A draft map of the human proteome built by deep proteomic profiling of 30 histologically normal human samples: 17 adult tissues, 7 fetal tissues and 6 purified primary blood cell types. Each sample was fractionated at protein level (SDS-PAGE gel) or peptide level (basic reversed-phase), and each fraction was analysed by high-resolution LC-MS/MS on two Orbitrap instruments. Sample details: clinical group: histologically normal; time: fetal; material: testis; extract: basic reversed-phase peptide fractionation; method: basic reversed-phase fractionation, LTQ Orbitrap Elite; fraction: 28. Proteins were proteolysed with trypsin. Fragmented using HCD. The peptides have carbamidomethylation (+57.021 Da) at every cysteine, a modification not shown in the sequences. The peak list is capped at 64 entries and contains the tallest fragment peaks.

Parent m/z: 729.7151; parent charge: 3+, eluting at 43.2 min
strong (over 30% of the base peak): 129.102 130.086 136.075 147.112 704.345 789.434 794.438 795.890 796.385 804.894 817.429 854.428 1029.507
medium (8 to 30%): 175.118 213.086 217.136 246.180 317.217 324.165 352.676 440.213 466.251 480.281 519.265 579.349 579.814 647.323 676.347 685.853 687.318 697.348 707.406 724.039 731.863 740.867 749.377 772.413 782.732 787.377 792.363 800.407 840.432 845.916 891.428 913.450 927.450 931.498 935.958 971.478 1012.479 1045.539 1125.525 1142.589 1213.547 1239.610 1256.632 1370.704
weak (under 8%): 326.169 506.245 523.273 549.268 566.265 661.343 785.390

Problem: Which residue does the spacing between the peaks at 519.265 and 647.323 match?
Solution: That is a gap of 128.058, so it matches glutamine (Q) (residue mass 128.059).

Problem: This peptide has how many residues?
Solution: Its length is 19 residues.

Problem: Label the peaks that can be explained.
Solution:
y1	147.112
y2	246.180
y3	317.217
y4	480.281
y5	579.349
y6	707.406
y7	794.438
y8	931.498
y8^2	466.251
y9	1045.539
y9^2	523.273
y10^2	579.814
y12	1370.704
y12^2	685.853
b4	519.265
b5	647.323
b5^2	324.165
b6	704.345
b6^2	352.676
b7	817.429
b9	1029.507
b10	1142.589
b11	1256.632
b12^2	697.348
b13^2	740.867
b14^2	804.894
b15^2	854.428
b16^2	935.958
b17^2	971.478
y1-H2O	129.102
y1-NH3	130.086
b6-NH3	687.318
b7-NH3	800.407
b9-NH3	1012.479
b11-NH3	1239.610
b13-H2O^2	731.863
b14-H2O^2	795.890
b14-NH3^2	796.385
b15-NH3^2	845.916
b16-NH3^2	927.450
a6	676.347
a7	789.434
p-NH3^3	724.039
int(PD)	213.086
int(LPD)	326.169
int(PDLN)	440.213
imm. Y	136.075

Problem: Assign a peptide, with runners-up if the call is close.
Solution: (+43.01)-RFTAQGLPDLNHSQVYAVK - 99%

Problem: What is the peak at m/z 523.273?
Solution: Peak at m/z 523.273, assigned y9^2: the last 9 residues (NHSQVYAVK), charge 2+.

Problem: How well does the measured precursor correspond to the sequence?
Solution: A theoretical m/z of 729.7150 puts the error at +0.1 ppm.